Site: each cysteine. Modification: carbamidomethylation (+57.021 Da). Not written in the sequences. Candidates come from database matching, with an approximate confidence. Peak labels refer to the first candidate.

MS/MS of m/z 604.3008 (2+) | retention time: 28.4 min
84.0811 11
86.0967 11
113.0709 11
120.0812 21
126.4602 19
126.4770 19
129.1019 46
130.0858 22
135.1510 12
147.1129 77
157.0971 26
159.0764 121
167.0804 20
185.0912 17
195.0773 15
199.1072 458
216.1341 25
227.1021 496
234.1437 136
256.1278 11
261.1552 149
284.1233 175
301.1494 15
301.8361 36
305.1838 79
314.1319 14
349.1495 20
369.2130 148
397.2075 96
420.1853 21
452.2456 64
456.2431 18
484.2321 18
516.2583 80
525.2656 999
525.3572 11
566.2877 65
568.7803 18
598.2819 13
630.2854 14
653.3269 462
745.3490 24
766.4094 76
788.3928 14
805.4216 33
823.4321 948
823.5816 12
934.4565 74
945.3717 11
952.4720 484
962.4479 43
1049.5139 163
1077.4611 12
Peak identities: 147.1129 = y1 +K, 234.1437 = y2 +S, 305.1838 = y3 +A, 452.2456 = y4 +F, 566.2877 = y5 +N, 653.3269 = y6 +S, 766.4094 = y7 +I, 823.4321 = y8 +G, 952.4720 = y9 +E, 1049.5139 = y10 +P, 525.2656 = y10++, 568.7803 = y11++ +S, 159.0764 = b2 +AS, 256.1278 = b3 +P, 129.1019 = y1-H2O, 130.0858 = y1-NH3, 216.1341 = y2-H2O, 805.4216 = y8-H2O, 934.4565 = y9-H2O, 516.2583 = y10-H2O++, 157.0971 = int SP-CO, 167.0804 = int SP-H2O, 185.0912 = int SP, 199.1072 = int PE-CO, 227.1021 = int PE, 284.1233 = int PEG, 314.1319 = int SPE, 349.1495 = int SNF, 397.2075 = int PEGI, 420.1853 = int SNFA, 598.2819 = int PEGISN, 84.0811 = imm(K-NH3), 86.0967 = imm(L/I), 120.0812 = imm(F)
Assignment: ASPEGISNFASK
Probability: 99%
Mods: none | Molecular formula: C52H82N14O19 | Mass error: -0.8 ppm | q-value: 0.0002 | Protein match: uracil phosphoribosyltransferase (SMACR_07016, A0A8S8ZFL1) | Order taken from the database: none

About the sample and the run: The material is from Sordaria macrospora. The protease used was trypsin.